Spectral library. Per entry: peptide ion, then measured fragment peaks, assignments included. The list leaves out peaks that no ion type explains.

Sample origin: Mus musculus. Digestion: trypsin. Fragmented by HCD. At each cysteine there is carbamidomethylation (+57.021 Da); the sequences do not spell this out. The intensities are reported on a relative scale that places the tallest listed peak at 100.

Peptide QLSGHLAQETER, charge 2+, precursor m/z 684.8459
101.071 5 (a1), 110.071 24 (immonium H), 158.092 2 (y1-17), 167.092 4 (int(GH-28)), 175.118 19 (y1), 195.087 5 (int(GH)), 214.154 30 (a2), 223.154 2 (int(HL-28)), 224.139 9 (b2-18), 225.122 4 (b2-17)
242.149 9 (b2), 251.149 4 (int(HL)), 282.119 8 (int(SGH)), 304.161 3 (y2), 311.170 4 (b3-18), 312.154 3 (b3-17), 329.181 3 (b3), 368.192 3 (b4-18), 395.202 5 (int(LSGH)), 405.208 11 (y3)
492.247 16 (y8(2+)), 495.266 2 (a5), 505.250 5 (b5-18), 506.234 30 (b5-17), 520.758 7 (y9(2+)), 523.261 5 (b5), 534.250 9 (y4), 564.274 18 (y10(2+)), 608.350 3 (a6), 618.334 4 (b6-18)
619.317 11 (b6-17), 620.816 8 (y11(2+)), 636.345 4 (b6), 645.280 3 (y5-17), 662.308 20 (y5), 675.839 69 (precursor-18(2+)), 676.333 100 (precursor-17(2+)), 690.355 7 (b7-17), 707.381 2 (b7), 733.345 80 (y6)
818.414 3 (b8-17), 846.428 65 (y7), 947.456 3 (b9-17), 983.487 16 (y8), 1040.508 20 (y9), 1109.529 2 (y10-18), 1110.518 3 (y10-17), 1127.539 61 (y10), 1240.624 3 (y11)
Probability correct: 0.99

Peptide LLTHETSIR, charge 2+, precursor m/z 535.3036
110.071 48 (immonium H), 158.093 5 (y1-17), 175.119 27 (y1), 187.144 3 (int(LT-28)), 199.181 63 (a2), 211.119 8 (int(TH-28)), 215.139 5 (int(LT)), 221.103 5 (int(TH-18)), 227.176 32 (b2), 239.114 28 (int(TH))
267.109 9 (int(HE)), 328.224 4 (b3), 362.691 4 (y6-18(2+)), 368.157 7 (int(THE)), 371.696 93 (y6(2+)), 375.235 7 (y3), 413.215 18 (y7-18(2+)), 422.220 83 (y7(2+)), 469.757 8 (y8-18(2+)), 476.284 40 (y4)
478.762 27 (y8(2+)), 526.299 14 (precursor-18(2+)), 587.316 5 (y5-18), 594.325 3 (b5), 605.326 88 (y5), 742.385 61 (y6), 825.423 6 (y7-18), 826.407 3 (y7-17), 843.433 100 (y7), 956.516 11 (y8)
Probability correct: 0.99